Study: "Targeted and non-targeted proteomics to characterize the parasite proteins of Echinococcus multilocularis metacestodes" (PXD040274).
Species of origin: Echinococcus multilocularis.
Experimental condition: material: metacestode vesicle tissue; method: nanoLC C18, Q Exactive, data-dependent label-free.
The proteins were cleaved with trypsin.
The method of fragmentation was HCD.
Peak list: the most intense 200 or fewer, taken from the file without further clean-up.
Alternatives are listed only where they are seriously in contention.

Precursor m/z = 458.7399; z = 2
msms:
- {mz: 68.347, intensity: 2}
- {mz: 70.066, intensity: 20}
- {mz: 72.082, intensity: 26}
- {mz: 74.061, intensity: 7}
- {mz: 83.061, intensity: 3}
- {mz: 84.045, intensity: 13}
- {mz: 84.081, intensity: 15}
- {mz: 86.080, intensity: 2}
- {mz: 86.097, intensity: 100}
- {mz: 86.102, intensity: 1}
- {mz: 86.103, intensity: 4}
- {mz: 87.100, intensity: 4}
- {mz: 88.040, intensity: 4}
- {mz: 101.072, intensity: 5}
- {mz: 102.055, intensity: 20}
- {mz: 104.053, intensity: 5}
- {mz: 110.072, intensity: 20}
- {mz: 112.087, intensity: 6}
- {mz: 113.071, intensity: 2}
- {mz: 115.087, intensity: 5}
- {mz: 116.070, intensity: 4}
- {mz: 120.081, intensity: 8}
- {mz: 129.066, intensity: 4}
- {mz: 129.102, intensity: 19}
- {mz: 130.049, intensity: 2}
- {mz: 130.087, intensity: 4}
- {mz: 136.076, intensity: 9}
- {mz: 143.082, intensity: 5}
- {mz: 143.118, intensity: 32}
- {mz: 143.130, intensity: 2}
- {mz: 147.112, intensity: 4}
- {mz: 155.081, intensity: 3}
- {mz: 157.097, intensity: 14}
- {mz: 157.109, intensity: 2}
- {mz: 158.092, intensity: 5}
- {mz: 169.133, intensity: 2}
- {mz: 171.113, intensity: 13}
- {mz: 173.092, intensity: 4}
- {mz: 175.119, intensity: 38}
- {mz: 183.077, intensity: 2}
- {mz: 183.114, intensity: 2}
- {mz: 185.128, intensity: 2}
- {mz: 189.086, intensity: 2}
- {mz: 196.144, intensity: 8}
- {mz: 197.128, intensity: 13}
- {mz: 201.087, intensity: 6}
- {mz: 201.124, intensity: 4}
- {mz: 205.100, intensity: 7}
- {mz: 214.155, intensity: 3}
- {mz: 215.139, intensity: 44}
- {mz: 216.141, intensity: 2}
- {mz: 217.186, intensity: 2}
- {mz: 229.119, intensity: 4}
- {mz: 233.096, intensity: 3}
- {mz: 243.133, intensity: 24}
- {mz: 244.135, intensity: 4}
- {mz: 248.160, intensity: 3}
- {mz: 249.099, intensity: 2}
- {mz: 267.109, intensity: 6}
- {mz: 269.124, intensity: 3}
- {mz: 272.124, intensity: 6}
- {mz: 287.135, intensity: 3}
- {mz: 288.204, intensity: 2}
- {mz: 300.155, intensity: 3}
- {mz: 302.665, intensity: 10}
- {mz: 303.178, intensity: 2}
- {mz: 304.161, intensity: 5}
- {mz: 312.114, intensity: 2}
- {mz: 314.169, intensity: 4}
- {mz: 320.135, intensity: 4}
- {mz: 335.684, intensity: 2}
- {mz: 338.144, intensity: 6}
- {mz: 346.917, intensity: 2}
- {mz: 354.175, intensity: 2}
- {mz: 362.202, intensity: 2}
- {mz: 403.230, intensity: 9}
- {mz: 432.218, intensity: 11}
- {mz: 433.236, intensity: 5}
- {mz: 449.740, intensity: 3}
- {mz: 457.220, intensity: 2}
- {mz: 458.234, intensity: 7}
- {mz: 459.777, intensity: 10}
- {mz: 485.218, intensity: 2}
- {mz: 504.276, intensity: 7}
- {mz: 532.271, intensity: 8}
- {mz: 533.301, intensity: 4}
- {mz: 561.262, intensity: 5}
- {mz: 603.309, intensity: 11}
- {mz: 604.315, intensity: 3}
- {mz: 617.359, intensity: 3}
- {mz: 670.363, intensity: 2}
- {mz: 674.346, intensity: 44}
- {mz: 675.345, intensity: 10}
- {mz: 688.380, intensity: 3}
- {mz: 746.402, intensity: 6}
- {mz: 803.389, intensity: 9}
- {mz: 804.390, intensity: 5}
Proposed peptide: LEAAEVER - 99%
Modifications: none
Precursor mass error: -1.0 ppm
Bond coverage: 7 of 7
Protein: Ribosome binding protein 1 (EmuJ_000900100, A0A068Y987)
Neutral mass: 915.465 Da
Order taken from the database: none
Assignments:
72.082  V immonium
84.045  E-H2O immonium
86.097  L/I immonium
87.100  L/I immonium isotope
102.055  E immonium
112.087  R-NH3 immonium
115.087  internal AA-CO
143.082  internal AA
157.109  y1-H2O
158.092  y1-NH3
173.092  internal EA-CO
175.119  y1
183.077  internal EA-H2O
201.087  internal EA
201.124  internal EV-CO
215.139  a2
216.141  a2 isotope
229.119  internal EV
243.133  b2
244.135  b2 isotope
272.124  internal EAA
287.135  y2-NH3
304.161  y2
314.169  b3
403.230  y3
449.740  precursor-H2O++
532.271  y4
603.309  y5
604.315  y5 isotope
674.346  y6
675.345  y6 isotope
803.389  y7
804.390  y7 isotope
Probably mixed in: AVELAANTK, charge 2, m/z 458.76; its peaks: y1 147.112, b2 171.113, y2 248.160, b3 300.155, y3 362.202, y5 504.276, y6 617.359, y7 746.402